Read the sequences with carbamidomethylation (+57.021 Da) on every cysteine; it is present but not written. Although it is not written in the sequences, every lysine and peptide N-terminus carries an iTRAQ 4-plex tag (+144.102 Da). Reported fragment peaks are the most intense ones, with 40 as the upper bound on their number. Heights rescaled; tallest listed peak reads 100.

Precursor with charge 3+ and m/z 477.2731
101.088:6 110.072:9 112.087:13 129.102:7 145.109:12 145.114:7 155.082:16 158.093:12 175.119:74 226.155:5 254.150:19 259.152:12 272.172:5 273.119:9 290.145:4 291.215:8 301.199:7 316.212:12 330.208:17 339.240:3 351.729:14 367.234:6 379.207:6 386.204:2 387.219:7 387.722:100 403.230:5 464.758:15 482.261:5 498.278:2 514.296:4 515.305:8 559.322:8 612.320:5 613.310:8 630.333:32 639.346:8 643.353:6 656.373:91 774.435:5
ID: NQKDPGVLDR
How sure: 99%
Molecular formula: C55[13C]6H104N18[15N]2O19 | Precursor error: +3.2 ppm | Backbone bonds with an ion: 8 of 9 | Protein's organism: Mus musculus | Stretches of unproven order: Q2-K3
Fragment annotation:
* 112.087 = R-NH3 immonium
* 145.109 = intact tag
* 155.082 = internal-PG
* 158.093 = y1-NH3
* 175.119 = y1
* 254.150 = internal-PGV
* 259.152 = b1
* 273.119 = y2-NH3
* 290.145 = y2
* 330.208 = b3++
* 367.234 = internal-PGVL
* 379.207 = b4-NH3++
* 386.204 = y7++
* 387.722 = b4++
* 403.230 = y3
* 464.758 = b6++
* 482.261 = internal-PGVLD
* 514.296 = b7++
* 559.322 = y5
* 639.346 = y6-NH3
* 656.373 = y6
* 774.435 = b4

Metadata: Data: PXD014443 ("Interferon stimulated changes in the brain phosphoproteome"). Biological source: Mus musculus. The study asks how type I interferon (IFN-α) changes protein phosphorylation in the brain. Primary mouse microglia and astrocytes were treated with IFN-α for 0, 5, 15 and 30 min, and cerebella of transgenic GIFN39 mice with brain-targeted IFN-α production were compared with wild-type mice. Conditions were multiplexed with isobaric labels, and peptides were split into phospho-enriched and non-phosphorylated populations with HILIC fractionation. Recorded for this sample: material: primary astrocytes; extract: singly phosphorylated peptides; fraction: 2. Peptides were generated by digestion with trypsin. Spectra were acquired on Q Exactive.